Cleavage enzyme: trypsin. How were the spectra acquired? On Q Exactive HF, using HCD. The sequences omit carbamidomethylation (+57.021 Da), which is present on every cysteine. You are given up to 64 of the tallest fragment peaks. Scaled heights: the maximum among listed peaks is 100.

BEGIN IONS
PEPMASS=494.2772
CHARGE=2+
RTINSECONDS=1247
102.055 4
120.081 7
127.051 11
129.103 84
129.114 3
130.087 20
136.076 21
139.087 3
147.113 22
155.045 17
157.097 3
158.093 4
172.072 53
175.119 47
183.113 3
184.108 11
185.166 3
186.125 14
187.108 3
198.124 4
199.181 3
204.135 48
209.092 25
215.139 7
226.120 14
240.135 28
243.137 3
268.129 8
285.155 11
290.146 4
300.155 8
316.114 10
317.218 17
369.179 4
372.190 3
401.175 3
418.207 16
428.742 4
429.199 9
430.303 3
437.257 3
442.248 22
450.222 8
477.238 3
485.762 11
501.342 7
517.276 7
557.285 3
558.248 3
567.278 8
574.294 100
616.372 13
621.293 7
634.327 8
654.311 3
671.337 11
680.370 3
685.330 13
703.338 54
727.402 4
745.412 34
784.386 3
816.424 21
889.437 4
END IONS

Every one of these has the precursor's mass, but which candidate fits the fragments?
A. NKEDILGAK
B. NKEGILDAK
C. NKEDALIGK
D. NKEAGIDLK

C
A count of matched b and y ions gives 6 for A, 5 for B, 11 for C and 5 for D.

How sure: firm
Peak annotations: {"102.055": "imm(E)", "129.103": "y1-H2O", "130.087": "y1-NH3", "147.113": "y1", "186.125": "y2-H2O", "187.108": "y2-NH3", "204.135": "y2", "226.120": "b2-NH3", "300.155": "internal-DAL", "316.114": "internal-EDA", "317.218": "y3", "372.190": "b3", "428.742": "y8-NH3^2", "429.199": "internal-EDAL", "430.303": "y4", "437.257": "y8^2", "485.762": "p-NH3^2", "501.342": "y5", "558.248": "b5", "616.372": "y6", "654.311": "b6-NH3", "671.337": "b6", "727.402": "y7-H2O", "745.412": "y7"}